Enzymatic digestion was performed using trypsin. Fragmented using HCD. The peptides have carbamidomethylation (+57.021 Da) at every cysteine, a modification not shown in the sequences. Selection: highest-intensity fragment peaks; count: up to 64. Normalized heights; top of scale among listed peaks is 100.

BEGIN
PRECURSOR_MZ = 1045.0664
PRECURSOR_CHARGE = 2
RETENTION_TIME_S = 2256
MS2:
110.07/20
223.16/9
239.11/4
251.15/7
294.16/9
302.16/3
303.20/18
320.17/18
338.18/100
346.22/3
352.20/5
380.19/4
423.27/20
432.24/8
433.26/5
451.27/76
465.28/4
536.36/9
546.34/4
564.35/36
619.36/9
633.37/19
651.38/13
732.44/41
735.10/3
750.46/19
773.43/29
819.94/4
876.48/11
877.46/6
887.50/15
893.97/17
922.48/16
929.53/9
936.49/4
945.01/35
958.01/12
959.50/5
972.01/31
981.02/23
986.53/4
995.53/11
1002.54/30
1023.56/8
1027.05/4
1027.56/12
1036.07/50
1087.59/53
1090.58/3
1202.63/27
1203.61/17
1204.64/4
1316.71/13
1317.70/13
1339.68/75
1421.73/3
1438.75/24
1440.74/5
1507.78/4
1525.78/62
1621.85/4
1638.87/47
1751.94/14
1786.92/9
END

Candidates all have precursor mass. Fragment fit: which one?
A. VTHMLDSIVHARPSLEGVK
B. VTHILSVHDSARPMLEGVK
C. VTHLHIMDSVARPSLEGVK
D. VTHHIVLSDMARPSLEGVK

B, that is, VTHILSVHDSARPMLEGVK.

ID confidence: 99%
Peak identities:
110.07  immonium H
223.16  internal HI-CO
239.11  internal TH
251.15  internal HI
303.20  y3
320.17  b3-H2O
338.18  b3
352.20  internal THI
423.27  a4
432.24  y4
433.26  b4-H2O
451.27  b4
465.28  internal THIL
536.36  a5
546.34  b5-H2O
564.35  b5
633.37  b6-H2O
651.38  b6
732.44  b7-H2O
750.46  b7
773.43  y7
819.94  y15++
876.48  y16++
887.50  b8
893.97  b16++
922.48  b17++
929.53  y8
936.49  y17-NH3++
945.01  y17++
972.01  b18++
986.53  y18-H2O++
995.53  y18++
1002.54  b9
1036.07  p-H2O++
1087.59  y10
1202.63  y11
1316.71  b12
1339.68  y12
1421.73  y13-NH3
1438.75  y13
1507.78  y14-H2O
1525.78  y14
1621.85  y15-NH3
1638.87  y15
1751.94  y16
1786.92  b16